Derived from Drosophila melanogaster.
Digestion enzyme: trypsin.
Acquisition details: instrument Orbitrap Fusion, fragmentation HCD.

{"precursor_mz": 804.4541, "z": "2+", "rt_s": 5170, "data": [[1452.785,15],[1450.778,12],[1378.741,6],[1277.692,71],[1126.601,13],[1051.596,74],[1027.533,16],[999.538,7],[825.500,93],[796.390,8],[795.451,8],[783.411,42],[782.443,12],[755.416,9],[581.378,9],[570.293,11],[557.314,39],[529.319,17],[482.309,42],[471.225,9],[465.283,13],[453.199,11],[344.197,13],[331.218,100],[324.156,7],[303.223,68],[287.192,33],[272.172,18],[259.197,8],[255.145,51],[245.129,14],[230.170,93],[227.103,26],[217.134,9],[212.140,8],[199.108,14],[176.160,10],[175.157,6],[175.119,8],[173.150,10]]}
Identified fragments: y1 at 175.12; y2 at 272.17; y4 at 482.31; y5 at 581.38; y7 at 825.50; y9 at 1051.60; y11 at 1277.69; b1 at 331.22; b3 at 557.31; b5 at 783.41; b7 at 1027.53; b8 at 1126.60; y2-NH3 at 255.15; y4-NH3 at 465.28; a1 at 303.22; a3 at 529.32; a5 at 755.42; a7 at 999.54; p-H2O(2+) at 795.45; internal-PE-CO at 199.11; internal-PF-CO at 217.13; internal-PE at 227.10; internal-PF at 245.13; internal-PEP at 324.16; internal-PFV at 344.20; internal-PEPE at 453.20; internal-PEPF at 471.23; internal-PEPFV at 570.29; intact tag at 230.17
Possible sequences:
1) [+229.1629]-TPEPEPFVPLPR, 0.99
PTMs: a TMT 6/10/11-plex tag on the N-terminus
Elemental formula: C73[13C]4H119N16[15N]O20
Theoretical neutral mass: 1606.8922 Da
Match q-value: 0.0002
Observed mass: 1606.894 Da
Order taken from the database: P2-E3, P4-E5, P6-F7, P9-L10